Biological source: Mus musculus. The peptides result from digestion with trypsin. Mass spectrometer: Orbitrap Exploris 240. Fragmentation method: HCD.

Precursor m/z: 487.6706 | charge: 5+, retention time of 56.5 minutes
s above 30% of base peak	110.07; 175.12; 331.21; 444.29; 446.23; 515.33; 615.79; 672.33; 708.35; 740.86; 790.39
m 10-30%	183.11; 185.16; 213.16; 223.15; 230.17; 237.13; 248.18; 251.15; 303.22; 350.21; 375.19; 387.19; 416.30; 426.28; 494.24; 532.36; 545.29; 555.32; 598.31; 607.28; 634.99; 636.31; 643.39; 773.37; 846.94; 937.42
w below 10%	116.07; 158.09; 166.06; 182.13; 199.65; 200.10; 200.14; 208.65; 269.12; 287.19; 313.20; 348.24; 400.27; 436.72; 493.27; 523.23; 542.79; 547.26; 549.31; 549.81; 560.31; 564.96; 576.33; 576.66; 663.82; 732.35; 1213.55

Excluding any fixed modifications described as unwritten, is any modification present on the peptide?
Yes (a TMT 6/10/11-plex tag on the N-terminus).

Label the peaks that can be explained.
175.12  y1
375.19  y3
446.23  y4
545.29  y5
708.35  y6
937.42  y8
547.26  y9^2
615.79  y10^2
672.33  y11^2
740.86  y12^2
494.24  y12^3
790.39  y13^2
846.94  y14^2
564.96  y14^3
331.21  b1
444.29  b2
515.33  b3
643.39  b4
576.33  b13^3
158.09  y1-NH3
1213.55  y10-NH3
607.28  y10-NH3^2
663.82  y11-NH3^2
732.35  y12-NH3^2
426.28  b2-H2O
303.22  a1
416.30  a2
185.16  internal VL-CO
200.10  internal AQ
213.16  internal VL
223.15  internal HL-CO
237.13  internal VH
251.15  internal HL
350.21  internal LVH
523.23  internal HRND
110.07  imm. H
230.17  tag ion
576.66  b13^3 13C

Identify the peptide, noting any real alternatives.
(+229.16)-TIAQVLVHLHRNDYVAAER (very high)

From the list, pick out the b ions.
b1, b2, b3, b4 and b13.

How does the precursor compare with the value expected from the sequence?
The calculated m/z comes out at 487.6761, for an error of -11.4 ppm.